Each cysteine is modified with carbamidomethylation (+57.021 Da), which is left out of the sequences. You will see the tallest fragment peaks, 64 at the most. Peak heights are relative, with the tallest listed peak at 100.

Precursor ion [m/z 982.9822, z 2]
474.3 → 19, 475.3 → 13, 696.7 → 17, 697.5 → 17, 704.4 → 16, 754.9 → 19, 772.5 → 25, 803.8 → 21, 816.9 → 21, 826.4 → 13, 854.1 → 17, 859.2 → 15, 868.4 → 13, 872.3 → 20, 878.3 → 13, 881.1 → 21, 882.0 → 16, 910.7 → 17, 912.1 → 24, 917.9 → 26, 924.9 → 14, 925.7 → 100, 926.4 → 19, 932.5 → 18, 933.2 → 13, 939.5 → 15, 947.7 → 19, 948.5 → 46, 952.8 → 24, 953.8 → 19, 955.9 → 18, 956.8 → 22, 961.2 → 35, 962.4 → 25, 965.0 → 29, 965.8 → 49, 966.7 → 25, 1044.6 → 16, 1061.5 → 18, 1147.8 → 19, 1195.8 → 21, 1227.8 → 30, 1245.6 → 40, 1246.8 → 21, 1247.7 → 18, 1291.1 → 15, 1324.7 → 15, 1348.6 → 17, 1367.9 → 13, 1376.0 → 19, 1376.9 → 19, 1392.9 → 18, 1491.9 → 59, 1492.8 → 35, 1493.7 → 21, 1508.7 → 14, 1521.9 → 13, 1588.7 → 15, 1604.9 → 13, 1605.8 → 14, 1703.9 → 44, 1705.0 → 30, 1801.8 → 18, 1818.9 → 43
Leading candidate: DSLQEFSNAN[Deamidated]RLDLVDK (70%); DSLQEFSN[Deamidated]ANRLDLVDK (10%)
Neutral mass: 1963.950 Da
Peaks accounted for for the first candidate: 925.7 -> y16(2+), 1491.9 -> b13, 1703.9 -> b15, 1818.9 -> b16, 1245.6 -> y11, 1492.8 -> b13 iso1, 1705.0 -> b15 iso1, 1246.8 -> y11 iso1, 474.3 -> y4, 1392.9 -> y12, 1801.8 -> b16-NH3, 1044.6 -> y9, 1605.8 -> b14 iso1, 1521.9 -> y13, 1604.9 -> b14

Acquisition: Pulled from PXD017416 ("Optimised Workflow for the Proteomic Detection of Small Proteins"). Sample organism: Bacillus subtilis subsp. subtilis str. 168. Recorded for this sample: strain: 168 trp+; material: cells (intracellular proteins); extract: Lys-C digest; method: LTQ Orbitrap Elite, CID. Fragmentation type: CID. The fragment scans are low resolution (about ±0.5 m/z).